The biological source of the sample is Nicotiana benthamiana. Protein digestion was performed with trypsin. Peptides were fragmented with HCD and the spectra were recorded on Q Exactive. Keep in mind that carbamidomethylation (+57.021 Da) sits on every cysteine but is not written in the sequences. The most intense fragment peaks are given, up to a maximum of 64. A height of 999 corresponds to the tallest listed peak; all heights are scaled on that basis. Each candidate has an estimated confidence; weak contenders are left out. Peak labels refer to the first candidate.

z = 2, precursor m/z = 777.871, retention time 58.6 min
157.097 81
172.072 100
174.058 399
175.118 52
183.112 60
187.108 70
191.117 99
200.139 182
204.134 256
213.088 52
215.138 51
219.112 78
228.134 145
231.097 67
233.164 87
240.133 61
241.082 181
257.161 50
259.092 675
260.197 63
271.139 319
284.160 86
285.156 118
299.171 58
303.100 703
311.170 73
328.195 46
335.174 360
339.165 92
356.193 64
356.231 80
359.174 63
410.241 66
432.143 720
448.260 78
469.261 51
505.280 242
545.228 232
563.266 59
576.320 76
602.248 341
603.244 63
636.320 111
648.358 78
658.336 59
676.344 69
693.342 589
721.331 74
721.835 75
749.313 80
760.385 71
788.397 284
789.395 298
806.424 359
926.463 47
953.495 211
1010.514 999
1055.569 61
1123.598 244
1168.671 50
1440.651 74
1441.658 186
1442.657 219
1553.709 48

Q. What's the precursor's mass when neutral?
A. Take the m/z, subtract 1.00728, multiply what remains by 2, and you get 1553.727 Da.

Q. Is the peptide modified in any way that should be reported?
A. Reportable modification: yes; acetylation on the N-terminus.

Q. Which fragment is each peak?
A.
204.134: y2
335.174: y3
448.260: y4
505.280: y5
636.320: y6
693.342: y7
806.424: y8
953.495: y9
1010.514: y10
1123.598: y11
174.058: b1
303.100: b2
432.143: b3
545.228: b4
602.248: b5
749.313: b6
187.108: y2-NH3
789.395: y8-NH3
231.097: int. EE-CO
241.082: int. EE-H2O
259.092: int. EE
359.174: int. LGMG

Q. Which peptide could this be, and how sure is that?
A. [+42.0106]-MEEIGFLGMGIMGK
Estimated confidence: very strong, 99%

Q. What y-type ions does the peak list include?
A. y2, y3, y4, y5, y6, y7, y8, y9, y10 and y11.

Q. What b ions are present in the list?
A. b1, b2, b3, b4, b5 and b6.

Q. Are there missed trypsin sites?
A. It has none.

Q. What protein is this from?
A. Glyoxylate/succinic semialdehyde reductase 1 (LOC107795700, A0A1S4AB88, Nicotiana tabacum), residues 1 to 14.